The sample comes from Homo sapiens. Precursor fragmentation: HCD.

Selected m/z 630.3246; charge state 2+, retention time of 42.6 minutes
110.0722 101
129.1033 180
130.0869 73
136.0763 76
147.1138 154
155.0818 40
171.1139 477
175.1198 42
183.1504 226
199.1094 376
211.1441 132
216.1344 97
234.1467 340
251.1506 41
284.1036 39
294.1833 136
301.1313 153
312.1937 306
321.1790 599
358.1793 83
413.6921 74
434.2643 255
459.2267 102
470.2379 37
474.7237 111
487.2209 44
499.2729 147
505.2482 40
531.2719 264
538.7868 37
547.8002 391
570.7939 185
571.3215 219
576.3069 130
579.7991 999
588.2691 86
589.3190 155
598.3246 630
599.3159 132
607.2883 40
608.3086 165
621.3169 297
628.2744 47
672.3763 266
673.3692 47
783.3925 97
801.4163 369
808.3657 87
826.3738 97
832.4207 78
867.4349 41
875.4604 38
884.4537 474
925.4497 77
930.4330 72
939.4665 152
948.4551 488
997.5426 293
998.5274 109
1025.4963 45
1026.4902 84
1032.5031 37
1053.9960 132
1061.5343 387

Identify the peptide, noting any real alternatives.
TPLM[+15.9949]ETHLSSK
Est. probability: 99%

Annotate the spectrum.
147.1138 = y_1+; 234.1467 = y_2+; 321.1790 = y_3+; 434.2643 = y_4+; 571.3215 = y_5+; 672.3763 = y_6+; 801.4163 = y_7+; 948.4551 = y_8+; 474.7237 = y_8++; 1061.5343 = y_9+; 531.2719 = y_9++; 579.7991 = y_10++; 199.1094 = b_2+; 312.1937 = b_3+; 459.2267 = b_4+; 588.2691 = b_5+; 826.3738 = b_7+; 413.6921 = b_7++; 939.4665 = b_8+; 470.2379 = b_8++; 1026.4902 = b_9+; 129.1033 = y_1-H2O+; 130.0869 = y_1-NH3+; 216.1344 = y_2-H2O+; 884.4537 = y_8-CH4SO+; 930.4330 = y_8-H2O+; 997.5426 = y_9-CH4SO+; 499.2729 = y_9-CH4SO++; 547.8002 = y_10-CH4SO++; 570.7939 = y_10-H2O++; 294.1833 = b_3-H2O+; 808.3657 = b_7-H2O+; 171.1139 = a_2+; 598.3246 = parent-CH4SO++; 621.3169 = parent-H2O++; 183.1504 = int PL-CO; 211.1441 = int PL; 251.1506 = int HL; 358.1793 = int PLM[+15.9949]; 110.0722 = imm. H

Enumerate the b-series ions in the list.
b2, b3, b4, b5, b7, b8 and b9.